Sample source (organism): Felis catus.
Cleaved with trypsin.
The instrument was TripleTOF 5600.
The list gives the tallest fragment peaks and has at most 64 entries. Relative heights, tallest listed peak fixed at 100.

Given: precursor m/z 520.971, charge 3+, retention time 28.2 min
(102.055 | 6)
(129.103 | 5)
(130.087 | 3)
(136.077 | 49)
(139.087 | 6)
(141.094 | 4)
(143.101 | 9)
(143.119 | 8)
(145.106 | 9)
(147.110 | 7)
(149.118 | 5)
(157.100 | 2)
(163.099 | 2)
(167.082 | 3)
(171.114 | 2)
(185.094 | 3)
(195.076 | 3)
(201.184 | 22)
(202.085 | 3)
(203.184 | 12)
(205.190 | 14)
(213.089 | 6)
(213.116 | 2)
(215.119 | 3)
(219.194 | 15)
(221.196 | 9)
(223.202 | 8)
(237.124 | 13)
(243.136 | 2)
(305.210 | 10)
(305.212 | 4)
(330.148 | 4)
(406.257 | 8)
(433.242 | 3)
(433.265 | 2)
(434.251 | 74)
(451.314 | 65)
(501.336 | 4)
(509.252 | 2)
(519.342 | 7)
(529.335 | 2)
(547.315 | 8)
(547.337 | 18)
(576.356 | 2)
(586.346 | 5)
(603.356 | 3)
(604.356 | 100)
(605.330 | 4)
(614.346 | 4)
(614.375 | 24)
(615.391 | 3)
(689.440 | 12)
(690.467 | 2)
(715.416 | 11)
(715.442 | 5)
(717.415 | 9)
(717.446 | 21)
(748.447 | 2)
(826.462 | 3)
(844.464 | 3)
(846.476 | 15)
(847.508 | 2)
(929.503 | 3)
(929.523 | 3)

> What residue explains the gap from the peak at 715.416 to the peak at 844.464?
It works out to 129.048, which fits glutamate (E) (residue mass 129.043).

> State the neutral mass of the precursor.
With 1.00728 as the proton mass, (m/z − 1.00728) × 3 = 1559.891 Da.

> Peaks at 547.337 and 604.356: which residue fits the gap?
Delta = 57.019; match: glycine (G) (residue mass 57.021).

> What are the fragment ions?
y1 +K(itraq8)	451.314
y2 +Y	614.375
y3 +T	715.416
y4 +E	844.464
b1 +(itraq8)-E	434.251
b2 +L	547.337
b3 +G	604.356
b5 +LE	846.476
b3-H2O	586.346
b6-H2O	929.523
a1	406.257
a2	519.342
a3	576.356
immonium E	102.055
immonium Y	136.077
intact tag	305.210

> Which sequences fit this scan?
- (itraq8)-ELGLETYK(itraq8) (prob. 99%)

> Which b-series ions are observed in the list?
b1, b2, b3 and b5.

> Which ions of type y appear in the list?
y1, y2, y3 and y4.